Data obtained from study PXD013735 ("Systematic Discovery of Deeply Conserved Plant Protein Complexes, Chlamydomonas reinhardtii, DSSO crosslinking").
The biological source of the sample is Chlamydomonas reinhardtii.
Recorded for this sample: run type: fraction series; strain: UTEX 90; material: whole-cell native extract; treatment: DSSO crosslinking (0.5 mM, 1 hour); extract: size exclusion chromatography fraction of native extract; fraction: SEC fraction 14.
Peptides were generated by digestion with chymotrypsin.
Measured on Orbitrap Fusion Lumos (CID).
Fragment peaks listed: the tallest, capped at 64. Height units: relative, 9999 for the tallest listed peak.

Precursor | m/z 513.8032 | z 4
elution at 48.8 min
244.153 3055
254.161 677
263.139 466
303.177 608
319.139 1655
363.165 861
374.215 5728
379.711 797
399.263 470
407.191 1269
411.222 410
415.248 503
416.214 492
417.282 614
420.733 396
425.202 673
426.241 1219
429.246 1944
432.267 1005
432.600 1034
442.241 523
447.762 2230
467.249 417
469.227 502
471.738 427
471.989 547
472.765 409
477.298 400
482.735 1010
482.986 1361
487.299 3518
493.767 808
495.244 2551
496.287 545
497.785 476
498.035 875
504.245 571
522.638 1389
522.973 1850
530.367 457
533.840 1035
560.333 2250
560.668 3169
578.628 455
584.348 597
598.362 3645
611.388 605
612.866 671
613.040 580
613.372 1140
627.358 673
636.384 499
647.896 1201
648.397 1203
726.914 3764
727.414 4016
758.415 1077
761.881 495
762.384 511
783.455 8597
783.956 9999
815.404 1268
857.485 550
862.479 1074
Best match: TNVRSSLVEIKAPGIIARQ [99%]
Modifications: none | Precursor error: -0.7 ppm | Intensity explained: 69% | From protein: ATP synthase subunit alpha (atpA, Q96550) | Residues: 185-203 | Organism: Chlamydomonas reinhardtii | Measured neutral mass: 2051.184 Da
Assigned peaks:
244.153 3055 = y4++
254.161 677 = ?
263.139 466 = ?
303.177 608 = y2
319.139 1655 = ?
363.165 861 = ?
374.215 5728 = y3
379.711 797 = b7++
399.263 470 = ?
407.191 1269 = ?
411.222 410 = ?
415.248 503 = ?
416.214 492 = ?
417.282 614 = ?
420.733 396 = b8-NH3++
425.202 673 = ?
426.241 1219 = ?
429.246 1944 = b8++
432.267 1005 = y12+++
432.600 1034 = y12+++ isotope
442.241 523 = ?
447.762 2230 = ?
467.249 417 = ?
469.227 502 = ?
471.738 427 = ?
471.989 547 = ?
472.765 409 = ?
477.298 400 = y9++
482.735 1010 = ?
482.986 1361 = ?
487.299 3518 = y4
493.767 808 = b9++
495.244 2551 = ?
496.287 545 = ?
497.785 476 = ?
498.035 875 = ?
504.245 571 = ?
522.638 1389 = b15+++
522.973 1850 = b15+++ isotope
530.367 457 = ?
533.840 1035 = y10++
560.333 2250 = b16+++
560.668 3169 = b16+++ isotope
578.628 455 = ?
584.348 597 = ?
598.362 3645 = y11++
611.388 605 = ?
612.866 671 = ?
613.040 580 = y17+++
613.372 1140 = y17+++ isotope
627.358 673 = ?
636.384 499 = ?
647.896 1201 = y12++
648.397 1203 = y12++ isotope
726.914 3764 = b14++
727.414 4016 = b14++ isotope
758.415 1077 = b7
761.881 495 = ?
762.384 511 = ?
783.455 8597 = b15++
783.956 9999 = b15++ isotope
815.404 1268 = ?
857.485 550 = b8
862.479 1074 = ?